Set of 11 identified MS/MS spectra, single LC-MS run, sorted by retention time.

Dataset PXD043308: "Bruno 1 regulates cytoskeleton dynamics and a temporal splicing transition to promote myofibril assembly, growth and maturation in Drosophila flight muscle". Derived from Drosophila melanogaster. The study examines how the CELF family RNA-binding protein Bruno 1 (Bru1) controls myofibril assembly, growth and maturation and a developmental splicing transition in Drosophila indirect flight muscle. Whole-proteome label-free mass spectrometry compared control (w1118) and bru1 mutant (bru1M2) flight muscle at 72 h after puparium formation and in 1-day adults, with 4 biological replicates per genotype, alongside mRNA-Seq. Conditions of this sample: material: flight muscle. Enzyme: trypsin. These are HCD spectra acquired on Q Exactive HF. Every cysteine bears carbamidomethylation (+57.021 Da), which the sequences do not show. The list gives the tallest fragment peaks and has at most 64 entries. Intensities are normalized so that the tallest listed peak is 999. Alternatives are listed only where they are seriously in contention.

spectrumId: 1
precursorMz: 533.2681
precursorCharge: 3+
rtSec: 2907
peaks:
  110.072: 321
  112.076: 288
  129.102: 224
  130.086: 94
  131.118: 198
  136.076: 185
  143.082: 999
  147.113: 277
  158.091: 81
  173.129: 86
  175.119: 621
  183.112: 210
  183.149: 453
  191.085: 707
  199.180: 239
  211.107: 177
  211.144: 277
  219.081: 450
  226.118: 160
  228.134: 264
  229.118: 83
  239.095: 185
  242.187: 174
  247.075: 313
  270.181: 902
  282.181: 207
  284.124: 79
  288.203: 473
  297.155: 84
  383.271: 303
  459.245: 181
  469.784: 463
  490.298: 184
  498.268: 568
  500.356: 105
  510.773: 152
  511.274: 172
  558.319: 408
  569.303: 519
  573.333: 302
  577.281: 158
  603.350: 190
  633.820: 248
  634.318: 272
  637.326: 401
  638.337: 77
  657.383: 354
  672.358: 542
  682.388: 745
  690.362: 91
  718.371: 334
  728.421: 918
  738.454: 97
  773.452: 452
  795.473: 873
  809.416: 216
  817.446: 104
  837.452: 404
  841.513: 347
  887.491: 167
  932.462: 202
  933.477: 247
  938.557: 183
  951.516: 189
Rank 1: SMILDTQHPDALEK
Estimated confidence: probable
Matched peaks: y1+ 147.113; y6+ 672.358; y7+ 809.416; y10++ 577.281; y11++ 633.820; y12++ 690.362; b2+ 219.081; y1-H2O+ 129.102; y1-NH3+ 130.086; a2+ 191.085; immonium H 110.072; y11++ 13C 634.318

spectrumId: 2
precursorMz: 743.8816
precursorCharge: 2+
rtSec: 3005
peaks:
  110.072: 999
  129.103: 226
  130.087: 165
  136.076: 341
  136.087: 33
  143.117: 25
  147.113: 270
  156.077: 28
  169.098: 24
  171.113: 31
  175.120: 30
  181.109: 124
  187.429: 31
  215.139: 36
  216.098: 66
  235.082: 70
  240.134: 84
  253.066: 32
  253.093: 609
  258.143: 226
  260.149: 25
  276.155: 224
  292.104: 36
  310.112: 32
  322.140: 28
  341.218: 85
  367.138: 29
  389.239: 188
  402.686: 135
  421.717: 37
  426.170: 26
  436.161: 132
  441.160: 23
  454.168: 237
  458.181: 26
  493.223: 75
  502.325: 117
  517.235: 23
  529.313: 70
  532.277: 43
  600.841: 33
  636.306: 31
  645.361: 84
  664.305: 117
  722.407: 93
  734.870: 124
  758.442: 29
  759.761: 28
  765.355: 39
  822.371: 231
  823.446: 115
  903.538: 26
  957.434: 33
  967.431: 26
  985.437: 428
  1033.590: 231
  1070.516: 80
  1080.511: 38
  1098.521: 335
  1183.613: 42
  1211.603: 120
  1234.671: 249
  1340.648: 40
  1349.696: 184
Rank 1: HDGGSPITGYIIEK
Estimated confidence: secure
Matched peaks: y1+ 147.113; y2+ 276.155; y3+ 389.239; y4+ 502.325; y6+ 722.407; y9+ 1033.590; y12+ 1234.671; y13+ 1349.696; b2+ 253.093; b3+ 310.112; b4+ 367.138; b5+ 454.168; b7+ 664.305; b8+ 765.355; b9+ 822.371; b10+ 985.437; b10++ 493.223; b11+ 1098.521; b12+ 1211.603; b13+ 1340.648; y1-H2O+ 129.103; y1-NH3+ 130.087; y2-H2O+ 258.143; b2-H2O+ 235.082; b3-H2O+ 292.104; b5-H2O+ 436.161; b9-H2O++ 402.686; b10-H2O+ 967.431; b11-H2O+ 1080.511; a5+ 426.170; a7+ 636.306; a12+ 1183.613; prec-H2O++ 734.870; internal-IT 215.139; internal-TGY 322.140; internal-PITGY 532.277; internal-PITGYI 645.361; immonium H 110.072; immonium Y 136.076

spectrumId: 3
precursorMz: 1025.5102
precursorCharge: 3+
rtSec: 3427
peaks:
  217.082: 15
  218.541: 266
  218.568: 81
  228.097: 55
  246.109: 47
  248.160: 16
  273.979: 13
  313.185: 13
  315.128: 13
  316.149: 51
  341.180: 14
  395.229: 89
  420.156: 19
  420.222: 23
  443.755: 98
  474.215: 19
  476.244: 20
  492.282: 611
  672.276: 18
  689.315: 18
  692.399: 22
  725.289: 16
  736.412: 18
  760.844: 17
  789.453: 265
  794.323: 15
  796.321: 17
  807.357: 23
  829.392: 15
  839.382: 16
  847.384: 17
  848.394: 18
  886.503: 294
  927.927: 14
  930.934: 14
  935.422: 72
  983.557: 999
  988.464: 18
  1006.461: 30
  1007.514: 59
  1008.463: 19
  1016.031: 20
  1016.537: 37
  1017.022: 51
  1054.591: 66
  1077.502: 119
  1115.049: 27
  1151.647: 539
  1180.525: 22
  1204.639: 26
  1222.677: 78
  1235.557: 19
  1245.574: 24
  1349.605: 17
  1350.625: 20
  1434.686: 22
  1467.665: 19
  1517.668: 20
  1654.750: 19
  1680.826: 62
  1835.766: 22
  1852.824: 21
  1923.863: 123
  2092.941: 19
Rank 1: SASLDTNGTPIAHTDGDQAAPAPPPPSIFTK
Estimated confidence: probable
Matched peaks: y2+ 248.160; y3+ 395.229; y6+ 692.399; y7+ 789.453; y8+ 886.503; y8++ 443.755; y9+ 983.557; y9++ 492.282; y10+ 1054.591; y11+ 1151.647; y12+ 1222.677; b3+ 246.109; b5+ 474.215; b7+ 689.315; b9+ 847.384; b19+ 1852.824; b20+ 1923.863; b3-H2O+ 228.097; b4-H2O+ 341.180; b7-NH3+ 672.276; b16-H2O++ 760.844; internal-DT 217.082; internal-DQA 315.128; internal-SLD 316.149; b9+ 13C 848.394

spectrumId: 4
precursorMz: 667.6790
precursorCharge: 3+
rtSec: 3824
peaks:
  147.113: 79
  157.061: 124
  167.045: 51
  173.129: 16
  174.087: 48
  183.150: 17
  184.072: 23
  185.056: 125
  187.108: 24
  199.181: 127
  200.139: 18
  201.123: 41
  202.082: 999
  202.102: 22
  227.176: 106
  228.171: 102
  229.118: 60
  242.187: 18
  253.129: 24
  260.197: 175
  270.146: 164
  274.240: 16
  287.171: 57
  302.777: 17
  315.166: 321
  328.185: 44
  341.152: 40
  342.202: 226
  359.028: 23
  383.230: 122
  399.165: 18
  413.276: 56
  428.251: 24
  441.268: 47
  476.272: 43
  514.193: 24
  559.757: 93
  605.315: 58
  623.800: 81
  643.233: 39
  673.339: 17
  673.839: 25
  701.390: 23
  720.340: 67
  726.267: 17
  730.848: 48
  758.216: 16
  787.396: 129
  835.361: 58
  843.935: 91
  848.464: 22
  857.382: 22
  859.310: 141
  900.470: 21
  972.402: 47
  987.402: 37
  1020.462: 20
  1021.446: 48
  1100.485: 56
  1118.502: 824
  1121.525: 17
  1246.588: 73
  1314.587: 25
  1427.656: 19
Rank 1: SNIILDVKPWDDETDLK
Estimated confidence: secure
Matched peaks: y1+ 147.113; y2+ 260.197; y4+ 476.272; y5+ 605.315; y6+ 720.340; y7+ 835.361; y8+ 1021.446; y9+ 1118.502; y9++ 559.757; y10+ 1246.588; y10++ 623.800; y11++ 673.339; y12++ 730.848; y13++ 787.396; y14++ 843.935; y15++ 900.470; b2+ 202.082; b3+ 315.166; b4+ 428.251; y2-H2O+ 242.187; y9-H2O+ 1100.485; b2-H2O+ 184.072; b2-NH3+ 185.056; a2+ 174.087; a3+ 287.171; internal-II-CO 199.181; internal-LD-CO 201.123; internal-II 227.176; internal-VK 228.171; internal-LD 229.118; internal-LDV 328.185; internal-ILD 342.202; internal-PWD 399.165; internal-ILDV 441.268; internal-PWDD 514.193; internal-PWDDE 643.233; y11++ 13C 673.839

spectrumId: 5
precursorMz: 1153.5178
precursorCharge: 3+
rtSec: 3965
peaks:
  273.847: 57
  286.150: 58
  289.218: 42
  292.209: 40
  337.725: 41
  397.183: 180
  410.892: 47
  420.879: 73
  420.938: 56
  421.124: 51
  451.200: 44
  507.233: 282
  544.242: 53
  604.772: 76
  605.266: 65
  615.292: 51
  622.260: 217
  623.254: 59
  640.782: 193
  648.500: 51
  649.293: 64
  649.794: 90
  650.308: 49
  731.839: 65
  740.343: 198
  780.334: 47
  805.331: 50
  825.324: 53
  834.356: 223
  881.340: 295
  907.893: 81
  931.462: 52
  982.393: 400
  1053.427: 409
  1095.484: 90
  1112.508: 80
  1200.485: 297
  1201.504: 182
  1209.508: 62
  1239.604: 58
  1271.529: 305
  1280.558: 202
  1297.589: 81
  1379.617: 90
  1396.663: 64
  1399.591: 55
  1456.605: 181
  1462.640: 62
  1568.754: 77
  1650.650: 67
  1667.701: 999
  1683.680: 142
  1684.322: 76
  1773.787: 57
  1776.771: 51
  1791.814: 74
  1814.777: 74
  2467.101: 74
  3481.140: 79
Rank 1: QTFPGHESDINAVTFFPNGQAFATGSDDATCR
Estimated confidence: probable
Matched peaks: y4+ 507.233; y5+ 622.260; y8+ 881.340; y9+ 982.393; y10+ 1053.427; y11+ 1200.485; y12+ 1271.529; y13+ 1399.591; y14+ 1456.605; y16+ 1667.701; y16++ 834.356; y17+ 1814.777; y17++ 907.893; b10+ 1112.508; b12+ 1297.589; b12++ 649.293; b13+ 1396.663; b16+ 1791.814; b6-H2O+ 650.308; b7-NH3+ 780.334; b10-NH3+ 1095.484; b11-NH3+ 1209.508; b11-H2O++ 604.772; b11-NH3++ 605.266; b12-NH3+ 1280.558; b12-NH3++ 640.782; b13-NH3+ 1379.617; b14-H2O++ 740.343; internal-PNGQ 397.183; internal-PNGQAF 615.292; b12++ 13C 649.794

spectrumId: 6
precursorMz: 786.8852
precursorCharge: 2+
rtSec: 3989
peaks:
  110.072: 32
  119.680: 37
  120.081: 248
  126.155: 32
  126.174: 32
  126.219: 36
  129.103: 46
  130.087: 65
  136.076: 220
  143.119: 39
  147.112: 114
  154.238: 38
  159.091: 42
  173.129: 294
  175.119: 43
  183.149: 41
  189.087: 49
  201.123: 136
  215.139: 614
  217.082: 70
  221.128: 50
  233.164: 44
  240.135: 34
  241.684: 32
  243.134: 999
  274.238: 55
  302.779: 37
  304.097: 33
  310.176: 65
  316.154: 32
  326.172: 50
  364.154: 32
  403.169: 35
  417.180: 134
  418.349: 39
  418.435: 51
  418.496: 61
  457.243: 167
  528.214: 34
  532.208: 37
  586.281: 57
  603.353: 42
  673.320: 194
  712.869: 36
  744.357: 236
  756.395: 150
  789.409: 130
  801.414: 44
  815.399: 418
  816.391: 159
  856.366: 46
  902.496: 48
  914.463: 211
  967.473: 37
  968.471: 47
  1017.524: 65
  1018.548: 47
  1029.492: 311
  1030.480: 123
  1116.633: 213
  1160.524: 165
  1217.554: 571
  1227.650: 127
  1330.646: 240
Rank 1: IEIGMDVAASEFYK
Estimated confidence: secure
Matched peaks: y1+ 147.112; y2+ 310.176; y3+ 457.243; y4+ 586.281; y5+ 673.320; y6+ 744.357; y7+ 815.399; y8+ 914.463; y9+ 1029.492; y10+ 1160.524; y11+ 1217.554; y12+ 1330.646; b2+ 243.134; y1-H2O+ 129.103; y1-NH3+ 130.087; a2+ 215.139; internal-SE-CO 189.087; internal-SE 217.082; internal-GMD 304.097; internal-SEF 364.154; internal-IGMD 417.180; immonium F 120.081; immonium Y 136.076

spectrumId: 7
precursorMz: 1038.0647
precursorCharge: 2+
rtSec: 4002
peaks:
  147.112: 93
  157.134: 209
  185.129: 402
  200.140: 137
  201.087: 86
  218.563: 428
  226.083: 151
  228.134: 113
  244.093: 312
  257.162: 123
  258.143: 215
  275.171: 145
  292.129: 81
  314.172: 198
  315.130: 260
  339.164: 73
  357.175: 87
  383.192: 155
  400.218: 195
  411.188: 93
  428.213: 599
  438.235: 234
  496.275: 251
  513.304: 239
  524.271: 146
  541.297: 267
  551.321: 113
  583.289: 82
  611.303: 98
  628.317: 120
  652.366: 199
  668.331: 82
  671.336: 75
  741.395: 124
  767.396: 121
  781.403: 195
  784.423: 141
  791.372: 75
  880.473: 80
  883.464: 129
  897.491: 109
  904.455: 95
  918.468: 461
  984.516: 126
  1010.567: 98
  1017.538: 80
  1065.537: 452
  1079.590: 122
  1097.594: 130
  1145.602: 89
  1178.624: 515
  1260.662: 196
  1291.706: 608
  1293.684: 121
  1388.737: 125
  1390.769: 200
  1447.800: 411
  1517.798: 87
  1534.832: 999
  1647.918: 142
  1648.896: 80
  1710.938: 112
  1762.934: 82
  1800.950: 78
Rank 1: LAENISGVILFHETLYQK
Estimated confidence: secure
Matched peaks: y1+ 147.112; y2+ 275.171; y3+ 438.235; y4+ 551.321; y5+ 652.366; y6+ 781.403; y7+ 918.468; y8+ 1065.537; y9+ 1178.624; y10+ 1291.706; y11+ 1390.769; y12+ 1447.800; y13+ 1534.832; y14+ 1647.918; b2+ 185.129; b3+ 314.172; b4+ 428.213; b5+ 541.297; b8+ 784.423; b9+ 897.491; b16+ 1800.950; y2-H2O+ 257.162; y2-NH3+ 258.143; y13-NH3+ 1517.798; b4-NH3+ 411.188; b5-NH3+ 524.271; b6-NH3+ 611.303; b7-NH3+ 668.331; b8-NH3+ 767.396; b9-NH3+ 880.473; a2+ 157.134; a4+ 400.218; a5+ 513.304; internal-NI-CO 200.140; internal-AE 201.087; internal-EN-H2O 226.083; internal-NI 228.134; internal-EN 244.093; internal-YQ 292.129; internal-AEN 315.130; internal-ENI-H2O 339.164; internal-ENI 357.175

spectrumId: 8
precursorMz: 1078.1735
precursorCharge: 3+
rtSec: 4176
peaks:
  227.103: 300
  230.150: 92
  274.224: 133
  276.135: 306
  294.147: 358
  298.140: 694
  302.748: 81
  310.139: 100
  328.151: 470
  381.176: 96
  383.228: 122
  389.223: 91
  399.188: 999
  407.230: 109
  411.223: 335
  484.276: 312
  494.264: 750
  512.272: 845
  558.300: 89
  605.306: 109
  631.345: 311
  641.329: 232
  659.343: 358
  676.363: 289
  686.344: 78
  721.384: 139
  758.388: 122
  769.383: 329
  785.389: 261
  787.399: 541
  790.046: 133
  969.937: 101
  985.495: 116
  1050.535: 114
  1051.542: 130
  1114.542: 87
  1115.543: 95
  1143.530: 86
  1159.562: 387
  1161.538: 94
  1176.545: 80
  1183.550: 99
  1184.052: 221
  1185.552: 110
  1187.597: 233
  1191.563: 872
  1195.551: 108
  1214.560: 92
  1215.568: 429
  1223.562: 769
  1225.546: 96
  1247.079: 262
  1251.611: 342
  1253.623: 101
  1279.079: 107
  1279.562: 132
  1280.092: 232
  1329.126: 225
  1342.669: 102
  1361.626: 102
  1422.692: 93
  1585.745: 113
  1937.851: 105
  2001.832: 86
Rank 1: TPEALFQPSFLGM[Oxidation]ESCGIHETVYQSIM[Oxidation]K
Estimated confidence: probable
Matched peaks: y2+ 294.147; y3+ 407.230; y4+ 494.264; y6+ 785.389; y8+ 985.495; y9+ 1114.542; y10+ 1251.611; y21++ 1223.562; b3+ 328.151; b4+ 399.188; b5+ 512.272; b6+ 659.343; b7+ 787.399; y2-CH4SO+ 230.150; y3-H2O+ 389.223; y5-NH3+ 605.306; y6-CH4SO+ 721.384; y21-CH4SO++ 1191.563; y21-H2O++ 1214.560; y22-NH3++ 1279.079; b3-H2O+ 310.139; b4-H2O+ 381.176; b6-H2O+ 641.329; b7-H2O+ 769.383; b22-H2O++ 1215.568; b24-NH3++ 1361.626; a5+ 484.276; a6+ 631.345; internal-PE 227.103; internal-FQ 276.135; internal-PEA 298.140; internal-PEAL 411.223; y9+ 13C 1115.543

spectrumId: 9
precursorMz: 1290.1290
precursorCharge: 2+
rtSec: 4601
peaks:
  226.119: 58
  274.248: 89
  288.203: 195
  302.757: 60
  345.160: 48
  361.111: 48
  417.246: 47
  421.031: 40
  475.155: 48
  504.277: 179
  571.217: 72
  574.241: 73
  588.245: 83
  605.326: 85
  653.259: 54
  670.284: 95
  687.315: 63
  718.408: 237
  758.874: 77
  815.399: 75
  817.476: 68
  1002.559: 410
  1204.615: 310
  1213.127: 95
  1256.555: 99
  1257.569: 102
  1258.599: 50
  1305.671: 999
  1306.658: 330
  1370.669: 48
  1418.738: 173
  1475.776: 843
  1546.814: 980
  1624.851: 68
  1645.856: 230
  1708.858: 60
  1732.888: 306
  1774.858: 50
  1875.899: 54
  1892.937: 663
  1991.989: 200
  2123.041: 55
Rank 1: LNDNMVCSVAGITSDANVLTSELR
Estimated confidence: secure
Matched peaks: y2+ 288.203; y3+ 417.246; y4+ 504.277; y5+ 605.326; y6+ 718.408; y7+ 817.476; y9+ 1002.559; y11+ 1204.615; y12+ 1305.671; y13+ 1418.738; y14+ 1475.776; y15+ 1546.814; y16+ 1645.856; y17+ 1732.888; y18+ 1892.937; y19+ 1991.989; y20+ 2123.041; b5+ 588.245; b6+ 687.315; y18-NH3+ 1875.899; b5-NH3+ 571.217; b6-NH3+ 670.284; b12-H2O+ 1256.555; b12-NH3+ 1257.569; internal-NMV 345.160

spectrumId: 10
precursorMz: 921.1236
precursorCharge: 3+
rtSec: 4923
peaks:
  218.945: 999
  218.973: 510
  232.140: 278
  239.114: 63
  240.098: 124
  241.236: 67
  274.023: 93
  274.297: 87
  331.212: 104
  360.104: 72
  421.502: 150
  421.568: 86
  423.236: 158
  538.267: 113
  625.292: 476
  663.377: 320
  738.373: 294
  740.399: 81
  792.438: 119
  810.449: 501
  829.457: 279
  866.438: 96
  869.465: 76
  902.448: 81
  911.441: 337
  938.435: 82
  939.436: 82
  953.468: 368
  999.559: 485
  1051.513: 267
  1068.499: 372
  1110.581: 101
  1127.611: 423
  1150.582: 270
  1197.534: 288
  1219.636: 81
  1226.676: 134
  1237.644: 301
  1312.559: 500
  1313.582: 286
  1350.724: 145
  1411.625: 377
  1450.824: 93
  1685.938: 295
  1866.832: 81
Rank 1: EGILHLFPWSGIVDEDSQLSDTFR
Estimated confidence: secure
Matched peaks: y3+ 423.236; y4+ 538.267; y5+ 625.292; y6+ 738.373; y7+ 866.438; y8+ 953.468; y9+ 1068.499; y10+ 1197.534; y11+ 1312.559; y12+ 1411.625; b6+ 663.377; b7+ 810.449; b11+ 1237.644; b12+ 1350.724; b7-H2O+ 792.438; b11-H2O+ 1219.636; internal-DED 360.104

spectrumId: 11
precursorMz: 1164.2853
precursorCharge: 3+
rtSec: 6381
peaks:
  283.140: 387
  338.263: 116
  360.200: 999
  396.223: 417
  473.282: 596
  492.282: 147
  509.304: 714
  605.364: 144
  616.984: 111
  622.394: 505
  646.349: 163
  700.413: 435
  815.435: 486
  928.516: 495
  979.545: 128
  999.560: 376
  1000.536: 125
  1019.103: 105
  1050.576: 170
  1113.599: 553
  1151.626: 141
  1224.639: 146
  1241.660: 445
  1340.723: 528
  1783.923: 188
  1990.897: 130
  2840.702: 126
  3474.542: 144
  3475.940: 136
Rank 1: NPAILILDEATSALDAVSENLVQNALDNLIQGR
Estimated confidence: secure
Matched peaks: y3+ 360.200; y4+ 473.282; y6+ 700.413; y7+ 815.435; y8+ 928.516; y9+ 999.560; y10+ 1113.599; y11+ 1241.660; y12+ 1340.723; y16+ 1783.923; b3+ 283.140; b4+ 396.223; b5+ 509.304; b6+ 622.394; b9+ 979.545; b10+ 1050.576; b11+ 1151.626; y11-NH3+ 1224.639; b5-NH3+ 492.282; b6-NH3+ 605.364